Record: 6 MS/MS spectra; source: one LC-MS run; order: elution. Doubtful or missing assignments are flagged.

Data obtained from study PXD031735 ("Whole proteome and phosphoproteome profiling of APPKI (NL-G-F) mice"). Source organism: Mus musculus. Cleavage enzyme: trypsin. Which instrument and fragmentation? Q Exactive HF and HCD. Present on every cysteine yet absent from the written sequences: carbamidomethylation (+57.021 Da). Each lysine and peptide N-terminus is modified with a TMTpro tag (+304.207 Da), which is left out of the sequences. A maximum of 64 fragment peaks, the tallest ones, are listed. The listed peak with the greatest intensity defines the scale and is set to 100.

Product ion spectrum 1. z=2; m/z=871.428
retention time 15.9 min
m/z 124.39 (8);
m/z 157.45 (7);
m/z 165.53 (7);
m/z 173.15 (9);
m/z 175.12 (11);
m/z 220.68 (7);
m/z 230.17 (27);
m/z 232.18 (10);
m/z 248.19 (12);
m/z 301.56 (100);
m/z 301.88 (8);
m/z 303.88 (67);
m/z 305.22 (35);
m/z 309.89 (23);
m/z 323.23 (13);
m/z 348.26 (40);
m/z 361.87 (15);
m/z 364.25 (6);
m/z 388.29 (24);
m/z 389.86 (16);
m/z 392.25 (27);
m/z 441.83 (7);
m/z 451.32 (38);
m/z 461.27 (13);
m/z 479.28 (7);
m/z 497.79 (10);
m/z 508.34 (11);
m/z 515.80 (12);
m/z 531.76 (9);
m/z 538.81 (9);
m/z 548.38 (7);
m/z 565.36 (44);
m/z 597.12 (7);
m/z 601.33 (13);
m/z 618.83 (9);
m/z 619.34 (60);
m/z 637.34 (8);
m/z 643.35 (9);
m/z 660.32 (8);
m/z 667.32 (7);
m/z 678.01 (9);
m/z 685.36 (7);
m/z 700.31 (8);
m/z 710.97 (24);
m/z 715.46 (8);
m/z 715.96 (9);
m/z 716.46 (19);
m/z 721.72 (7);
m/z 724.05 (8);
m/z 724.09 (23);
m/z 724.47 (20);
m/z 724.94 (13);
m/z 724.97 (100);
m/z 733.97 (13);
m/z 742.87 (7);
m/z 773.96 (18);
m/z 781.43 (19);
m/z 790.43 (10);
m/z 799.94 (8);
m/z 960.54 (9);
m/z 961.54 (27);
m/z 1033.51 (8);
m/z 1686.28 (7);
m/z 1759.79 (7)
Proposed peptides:
1. SSGT[+79.9663]PTM[+15.9949]NGGK with an M+1 precursor	35%
2. SSGTPT[+79.9663]M[+15.9949]NGGK with an M+1 precursor	30%
3. SSGTPT[+79.9663]M[+15.9949]N[+0.9840]GGK	10%
Fragment assignments, assuming the first: {"y(1) +K": 451.32, "y(2) +G": 508.34, "y(3) +G": 565.36, "b(1) +S": 392.25, "b(2) +S": 479.28, "y(7)-CH4SO": 960.54, "b(2)-H2O": 461.27, "b(4)-H3PO4": 619.34, "a(1)": 364.25, "whole tag": 305.22}

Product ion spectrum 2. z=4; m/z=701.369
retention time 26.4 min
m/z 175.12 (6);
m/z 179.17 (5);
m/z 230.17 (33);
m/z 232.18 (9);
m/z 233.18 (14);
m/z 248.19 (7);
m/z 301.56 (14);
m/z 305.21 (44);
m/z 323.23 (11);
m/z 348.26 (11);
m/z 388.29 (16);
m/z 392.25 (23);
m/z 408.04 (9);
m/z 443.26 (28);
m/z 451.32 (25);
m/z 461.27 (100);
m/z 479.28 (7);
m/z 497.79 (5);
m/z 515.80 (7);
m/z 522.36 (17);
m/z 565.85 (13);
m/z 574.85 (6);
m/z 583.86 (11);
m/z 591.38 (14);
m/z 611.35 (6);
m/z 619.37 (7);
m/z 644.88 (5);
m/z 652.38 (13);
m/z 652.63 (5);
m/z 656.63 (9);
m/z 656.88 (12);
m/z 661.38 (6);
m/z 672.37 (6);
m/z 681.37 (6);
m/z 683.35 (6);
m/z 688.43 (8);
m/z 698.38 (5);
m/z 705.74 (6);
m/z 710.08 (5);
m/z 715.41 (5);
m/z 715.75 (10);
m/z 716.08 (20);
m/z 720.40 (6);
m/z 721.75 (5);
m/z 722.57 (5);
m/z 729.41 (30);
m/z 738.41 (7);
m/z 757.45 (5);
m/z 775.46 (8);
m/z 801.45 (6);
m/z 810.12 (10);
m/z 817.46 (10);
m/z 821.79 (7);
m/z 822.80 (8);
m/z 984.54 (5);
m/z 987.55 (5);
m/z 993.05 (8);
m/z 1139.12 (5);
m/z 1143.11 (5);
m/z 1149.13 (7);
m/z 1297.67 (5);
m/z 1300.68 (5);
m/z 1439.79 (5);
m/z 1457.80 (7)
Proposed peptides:
1. SSPAS[+79.9663]KPGSTPSRPSS[+79.9663]AK with an M+1 precursor	40%
2. SS[+79.9663]PASKPGSTPSRPSS[+79.9663]AK with an M+1 precursor	25%
3. SSPAS[+79.9663]KPGST[+79.9663]PSRPSSAK with an M+1 precursor	5%
Positional isomers that this scan does not fully resolve.
Fragment assignments, assuming the first: {"y(1) +K": 451.32, "y(2) +A": 522.36, "b(1) +S": 392.25, "b(2) +S": 479.28, "y(3)-H3PO4": 591.38, "y(5)-H3PO4": 775.46, "y(12)-H3PO4": 1457.80, "y(12)-H3PO4 2+": 729.41, "b(2)-H2O": 461.27, "b(6)-H3PO4 2+": 574.85, "whole tag": 305.21}

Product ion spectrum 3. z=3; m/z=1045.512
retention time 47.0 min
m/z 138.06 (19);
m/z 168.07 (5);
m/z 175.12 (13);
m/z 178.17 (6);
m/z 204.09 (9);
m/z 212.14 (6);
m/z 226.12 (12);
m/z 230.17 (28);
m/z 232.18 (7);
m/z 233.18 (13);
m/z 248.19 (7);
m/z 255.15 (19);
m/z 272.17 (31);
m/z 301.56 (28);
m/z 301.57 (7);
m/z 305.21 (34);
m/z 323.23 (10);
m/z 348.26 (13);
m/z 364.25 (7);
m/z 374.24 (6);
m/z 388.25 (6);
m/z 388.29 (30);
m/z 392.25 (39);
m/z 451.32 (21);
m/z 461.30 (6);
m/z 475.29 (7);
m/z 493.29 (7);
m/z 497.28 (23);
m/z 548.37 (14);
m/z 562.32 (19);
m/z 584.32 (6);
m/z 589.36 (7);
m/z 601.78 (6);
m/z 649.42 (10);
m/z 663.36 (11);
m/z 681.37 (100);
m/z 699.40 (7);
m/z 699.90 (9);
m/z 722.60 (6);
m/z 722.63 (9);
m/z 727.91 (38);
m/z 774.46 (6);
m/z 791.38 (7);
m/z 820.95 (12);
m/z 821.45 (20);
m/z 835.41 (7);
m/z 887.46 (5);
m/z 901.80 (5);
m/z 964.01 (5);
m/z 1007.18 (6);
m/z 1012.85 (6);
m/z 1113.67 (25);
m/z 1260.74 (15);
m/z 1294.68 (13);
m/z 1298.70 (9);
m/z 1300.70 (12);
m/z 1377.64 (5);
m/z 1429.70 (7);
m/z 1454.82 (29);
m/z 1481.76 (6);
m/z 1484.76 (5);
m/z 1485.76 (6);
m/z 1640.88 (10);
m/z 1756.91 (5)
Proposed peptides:
1. STS[+79.9663]SGETSSGLDADGHFKPSPQPR with an M+1 precursor	65%
2. STSS[+79.9663]GETSSGLDADGHFKPSPQPR with an M+1 precursor	25%
Positional isomers that this scan does not fully resolve.
From protein: Microtubule-associated protein 9 (Map9, Q3TRR0) | Taxon: Mus musculus
Fragment assignments, assuming the first: {"y(1) +R": 175.12, "y(2) +P": 272.17, "y(4) +PQ": 497.28, "y(5) +S": 584.32, "y(6) +P": 681.37, "y(7) +K": 1113.67, "y(8) +F": 1260.74, "y(9) 2+ +H": 699.40, "y(10) +G": 1454.82, "y(10) 2+": 727.91, "y(12) +AD": 1640.88, "y(12) 2+": 820.95, "b(1) +S": 392.25, "b(2) +T": 493.29, "y(2)-NH3": 255.15, "y(6)-H2O": 663.36, "b(2)-H2O": 475.29, "b(3)-H3PO4": 562.32, "b(6)-H3PO4": 835.41, "a(1)": 364.25, "int(PQ)": 226.12, "int(GHFK)": 774.46, "whole tag": 305.21, "y(9) 2+ 13C": 699.90, "y(12) 2+ 13C": 821.45}

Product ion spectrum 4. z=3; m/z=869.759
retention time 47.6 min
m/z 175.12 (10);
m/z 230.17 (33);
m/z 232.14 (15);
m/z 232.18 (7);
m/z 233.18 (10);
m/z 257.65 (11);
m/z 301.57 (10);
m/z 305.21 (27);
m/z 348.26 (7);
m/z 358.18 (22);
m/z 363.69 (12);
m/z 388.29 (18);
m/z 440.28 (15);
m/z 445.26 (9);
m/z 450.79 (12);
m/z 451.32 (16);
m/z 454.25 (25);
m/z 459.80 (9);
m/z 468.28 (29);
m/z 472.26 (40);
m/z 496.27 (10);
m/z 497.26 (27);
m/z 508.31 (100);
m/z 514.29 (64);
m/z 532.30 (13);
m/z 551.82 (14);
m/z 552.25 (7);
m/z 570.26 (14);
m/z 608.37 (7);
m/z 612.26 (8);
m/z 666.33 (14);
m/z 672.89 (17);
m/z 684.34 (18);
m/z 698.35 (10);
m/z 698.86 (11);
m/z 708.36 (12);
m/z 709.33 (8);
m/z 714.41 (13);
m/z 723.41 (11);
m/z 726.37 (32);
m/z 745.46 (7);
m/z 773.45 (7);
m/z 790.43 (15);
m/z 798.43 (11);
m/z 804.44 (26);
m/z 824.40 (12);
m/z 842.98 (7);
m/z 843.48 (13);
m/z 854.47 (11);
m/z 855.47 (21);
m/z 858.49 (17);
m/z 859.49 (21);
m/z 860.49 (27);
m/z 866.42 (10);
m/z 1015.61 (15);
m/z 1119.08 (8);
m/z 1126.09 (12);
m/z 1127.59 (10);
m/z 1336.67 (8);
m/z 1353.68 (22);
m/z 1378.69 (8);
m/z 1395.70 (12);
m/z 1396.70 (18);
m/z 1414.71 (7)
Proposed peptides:
1. YKNSLETVGT[+79.9663]PDS[+79.9663]GRGR with an M+2 precursor	40%
2. YKNS[+79.9663]LETVGTPDS[+79.9663]GRGR with an M+2 precursor	10%
Positional isomers that this scan does not fully resolve.
Fragment assignments, assuming the first: {"y(1) +R": 175.12, "y(2) +G": 232.14, "y(4) +GR": 445.26, "y(5) +S[+79.9663]": 612.26, "b(1) +Y": 468.28, "b(2) 2+ +K": 450.79, "y(5)-H3PO4": 514.29, "y(5)-H3PO4 2+": 257.65, "y(7)-H3PO4": 726.37, "y(7)-H3PO4 2+": 363.69, "b(7)-NH3 2+": 714.41, "a(1)": 440.28, "whole tag": 305.21}

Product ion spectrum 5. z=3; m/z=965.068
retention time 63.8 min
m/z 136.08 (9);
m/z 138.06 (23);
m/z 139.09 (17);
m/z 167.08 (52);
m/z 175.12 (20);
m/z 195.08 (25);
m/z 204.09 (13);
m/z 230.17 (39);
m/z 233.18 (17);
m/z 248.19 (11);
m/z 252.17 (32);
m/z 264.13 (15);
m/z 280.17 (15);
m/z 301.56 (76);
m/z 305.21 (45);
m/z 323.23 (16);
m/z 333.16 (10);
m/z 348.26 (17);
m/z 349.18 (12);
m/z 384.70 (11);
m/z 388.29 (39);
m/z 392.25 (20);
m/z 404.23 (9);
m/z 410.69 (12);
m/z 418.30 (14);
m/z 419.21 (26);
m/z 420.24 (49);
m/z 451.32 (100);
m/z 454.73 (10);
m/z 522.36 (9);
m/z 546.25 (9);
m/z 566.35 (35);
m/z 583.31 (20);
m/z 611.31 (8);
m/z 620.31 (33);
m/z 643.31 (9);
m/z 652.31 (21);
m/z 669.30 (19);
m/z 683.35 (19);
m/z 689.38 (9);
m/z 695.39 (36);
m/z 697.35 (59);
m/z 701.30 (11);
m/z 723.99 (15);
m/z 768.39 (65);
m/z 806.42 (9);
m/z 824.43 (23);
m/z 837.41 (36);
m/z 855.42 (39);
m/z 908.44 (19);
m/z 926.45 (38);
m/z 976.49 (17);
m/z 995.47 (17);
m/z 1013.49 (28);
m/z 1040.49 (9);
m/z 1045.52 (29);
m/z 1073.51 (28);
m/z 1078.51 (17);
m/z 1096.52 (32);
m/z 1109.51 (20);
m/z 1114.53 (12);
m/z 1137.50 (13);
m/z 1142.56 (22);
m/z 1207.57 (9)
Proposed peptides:
1. DYNASASTIS[+79.9663]PPS[+79.9663]S[+79.9663]M[+15.9949]EEDK	95%
Calculated monoisotopic mass: 2892.1712 Da | From protein: Microtubule-associated protein 1B (Map1b, P14873) | Taxon: Mus musculus | Order not shown by the fragments: I9-M15
Fragment assignments: {"y(1) +K": 451.32, "y(2) +D": 566.35, "y(3) +E": 695.39, "y(4) +E": 824.43, "b(1) +D": 420.24, "b(2) +Y": 583.31, "b(3) +N": 697.35, "b(4) +A": 768.39, "b(5) +S": 855.42, "b(6) +A": 926.45, "b(7) +S": 1013.49, "b(8) +T": 1114.53, "y(4)-H2O": 806.42, "y(6)-H3PO4": 1040.49, "y(9)-H3PO4 2+": 701.30, "b(5)-H2O": 837.41, "b(6)-H2O": 908.44, "b(7)-H2O": 995.47, "b(8)-H2O": 1096.52, "a(1)": 392.25, "immonium Y": 136.08, "whole tag": 305.21}

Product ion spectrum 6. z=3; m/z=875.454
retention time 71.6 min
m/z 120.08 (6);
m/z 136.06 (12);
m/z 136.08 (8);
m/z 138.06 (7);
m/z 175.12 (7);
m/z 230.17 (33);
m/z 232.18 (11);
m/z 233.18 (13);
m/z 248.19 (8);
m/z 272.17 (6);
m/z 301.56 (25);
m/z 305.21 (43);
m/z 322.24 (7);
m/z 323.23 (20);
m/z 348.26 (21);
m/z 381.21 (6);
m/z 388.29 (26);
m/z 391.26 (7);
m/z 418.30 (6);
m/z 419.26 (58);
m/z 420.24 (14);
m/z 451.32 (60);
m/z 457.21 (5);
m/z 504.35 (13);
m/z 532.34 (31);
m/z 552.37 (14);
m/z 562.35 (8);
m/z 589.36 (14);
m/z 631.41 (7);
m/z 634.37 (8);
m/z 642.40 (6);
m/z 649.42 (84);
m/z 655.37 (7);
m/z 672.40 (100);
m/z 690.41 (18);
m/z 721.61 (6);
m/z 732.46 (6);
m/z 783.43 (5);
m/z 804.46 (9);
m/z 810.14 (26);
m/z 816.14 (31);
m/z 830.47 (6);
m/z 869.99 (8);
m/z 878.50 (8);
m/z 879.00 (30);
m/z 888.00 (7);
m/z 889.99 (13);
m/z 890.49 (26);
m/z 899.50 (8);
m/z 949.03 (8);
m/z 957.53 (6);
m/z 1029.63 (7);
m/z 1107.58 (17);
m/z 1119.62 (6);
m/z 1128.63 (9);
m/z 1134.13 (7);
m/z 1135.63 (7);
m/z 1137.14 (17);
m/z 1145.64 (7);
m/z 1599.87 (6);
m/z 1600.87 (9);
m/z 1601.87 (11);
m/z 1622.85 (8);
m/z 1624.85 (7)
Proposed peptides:
1. NLGT[+79.9663]PTSSTPRPSIT[+79.9663]PTK with an M+1 precursor	25%
2. NLGTPTSST[+79.9663]PRPSIT[+79.9663]PTK with an M+1 precursor	25%
3. NLGTPTS[+79.9663]STPRPSIT[+79.9663]PTK with an M+1 precursor	20%
4. NLGTPT[+79.9663]SSTPRPSIT[+79.9663]PTK with an M+1 precursor	10%
Positional isomers that this scan does not fully resolve.
Fragment assignments, assuming the first: {"y(1) +K": 451.32, "y(2) +T": 552.37, "y(3) +P": 649.42, "b(1) +N": 419.26, "b(2) +L": 532.34, "b(3) +G": 589.36, "y(3)-H2O": 631.41, "y(4)-H3PO4": 732.46, "y(7)-H3PO4": 1029.63, "y(14)-H3PO4 2+": 878.50, "b(4)-H3PO4": 672.40, "b(7)-H3PO4": 957.53, "a(1)": 391.26, "a(2)": 504.35, "whole tag": 305.21, "y(14)-H3PO4 2+ 13C": 879.00}